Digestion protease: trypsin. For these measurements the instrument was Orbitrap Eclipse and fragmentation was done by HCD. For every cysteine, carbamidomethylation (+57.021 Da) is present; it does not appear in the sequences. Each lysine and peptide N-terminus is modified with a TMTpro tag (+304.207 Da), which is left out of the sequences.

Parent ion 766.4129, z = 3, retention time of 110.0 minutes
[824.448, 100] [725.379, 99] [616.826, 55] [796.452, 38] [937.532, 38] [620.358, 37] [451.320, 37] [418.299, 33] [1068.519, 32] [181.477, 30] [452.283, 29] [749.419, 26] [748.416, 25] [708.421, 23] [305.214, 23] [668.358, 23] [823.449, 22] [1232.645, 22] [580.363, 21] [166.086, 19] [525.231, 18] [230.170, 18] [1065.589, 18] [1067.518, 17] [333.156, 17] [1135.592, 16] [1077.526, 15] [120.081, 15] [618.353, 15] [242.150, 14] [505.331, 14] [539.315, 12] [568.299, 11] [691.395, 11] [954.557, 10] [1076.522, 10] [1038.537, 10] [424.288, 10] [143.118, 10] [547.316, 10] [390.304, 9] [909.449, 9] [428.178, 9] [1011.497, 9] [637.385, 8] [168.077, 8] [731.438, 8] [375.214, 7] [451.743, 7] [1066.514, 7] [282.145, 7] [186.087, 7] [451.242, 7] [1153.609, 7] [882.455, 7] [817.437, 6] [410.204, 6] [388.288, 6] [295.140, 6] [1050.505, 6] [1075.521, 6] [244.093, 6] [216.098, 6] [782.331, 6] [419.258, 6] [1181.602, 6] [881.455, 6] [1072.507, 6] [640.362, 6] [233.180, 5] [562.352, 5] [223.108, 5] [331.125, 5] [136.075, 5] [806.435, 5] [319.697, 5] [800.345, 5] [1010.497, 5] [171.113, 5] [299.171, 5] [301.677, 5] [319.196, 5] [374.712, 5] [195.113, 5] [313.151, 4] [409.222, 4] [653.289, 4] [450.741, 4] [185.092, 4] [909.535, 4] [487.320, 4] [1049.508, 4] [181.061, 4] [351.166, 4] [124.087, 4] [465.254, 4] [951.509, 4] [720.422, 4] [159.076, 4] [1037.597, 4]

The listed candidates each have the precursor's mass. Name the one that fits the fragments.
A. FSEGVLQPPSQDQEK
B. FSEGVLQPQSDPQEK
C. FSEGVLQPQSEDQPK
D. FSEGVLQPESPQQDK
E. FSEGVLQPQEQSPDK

It's A: FSEGVLQPPSQDQEK. The b and y ions that match come to 17 for A, 14 for B, 12 for C, 12 for D and 12 for E.

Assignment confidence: 99%
Explained peaks: 824.448 -> b5; 725.379 -> b4; 616.826 -> y8^2+; 796.452 -> a5; 937.532 -> b6; 451.320 -> y1; 452.283 -> b1; 708.421 -> y3; 305.214 -> whole tag; 668.358 -> b3; 823.449 -> y4; 1232.645 -> y8; 580.363 -> y2; 525.231 -> internal PPSQD; 1065.589 -> b7; 1135.592 -> y7; 120.081 -> immonium F; 242.150 -> internal LQ; 539.315 -> b2; 568.299 -> y7^2+; 691.395 -> y3-NH3; 1038.537 -> y6; 424.288 -> a1; 428.178 -> internal PSQD; 282.145 -> internal PPS; 410.204 -> internal QPPS; 295.140 -> internal PSQ-H2O; 244.093 -> internal QD; 216.098 -> internal SQ; 640.362 -> a3; 562.352 -> y2-H2O; 331.125 -> internal SQD; 806.435 -> b5-H2O; 195.113 -> internal PP; 313.151 -> internal PSQ; 653.289 -> internal PPSQDQ; 185.092 -> internal PS; 909.535 -> a6; 951.509 -> y5; 1037.597 -> a7